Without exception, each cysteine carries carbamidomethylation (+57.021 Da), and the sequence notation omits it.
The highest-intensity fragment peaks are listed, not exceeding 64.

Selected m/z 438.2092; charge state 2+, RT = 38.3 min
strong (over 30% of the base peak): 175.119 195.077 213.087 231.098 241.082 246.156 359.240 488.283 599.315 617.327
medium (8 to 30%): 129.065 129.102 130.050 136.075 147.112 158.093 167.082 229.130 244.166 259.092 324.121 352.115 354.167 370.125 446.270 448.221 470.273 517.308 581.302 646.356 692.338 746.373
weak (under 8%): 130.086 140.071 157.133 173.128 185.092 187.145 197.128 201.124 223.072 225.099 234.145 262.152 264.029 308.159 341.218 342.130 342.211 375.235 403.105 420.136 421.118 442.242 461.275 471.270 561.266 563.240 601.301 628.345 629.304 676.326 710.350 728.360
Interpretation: EEEELAR
Certainty: 0.99
Molecular formula: C35H58N10O16; Monoisotopic mass: 874.4032 Da; Precursor mass error: +0.7 ppm; Explained intensity: 58%; Backbone bonds with an ion: 6 of 6; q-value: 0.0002; Measured neutral mass: 874.404 Da; Residues the ladder does not order: none
What each peak is: 158.093 y1-17, 175.119 y1, 229.130 y2-17, 231.098 a2, 241.082 b2-18, 246.156 y2, 259.092 b2, 342.211 y3-17, 359.240 y3, 370.125 b3-18, 470.273 y4-18, 488.283 y4, 599.315 y5-18, 617.327 y5, 728.360 y6-18, 746.373 y6

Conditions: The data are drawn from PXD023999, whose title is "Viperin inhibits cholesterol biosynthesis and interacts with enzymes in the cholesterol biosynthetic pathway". The sample originates from Homo sapiens. The sample: strain: HEK293T; material: cells; genotype: 3x-FLAG-viperin overexpression; treatment: anti-FLAG pull-down; extract: anti-FLAG immunoprecipitation. Digestion protease: trypsin. Acquisition: HCD on Orbitrap Fusion.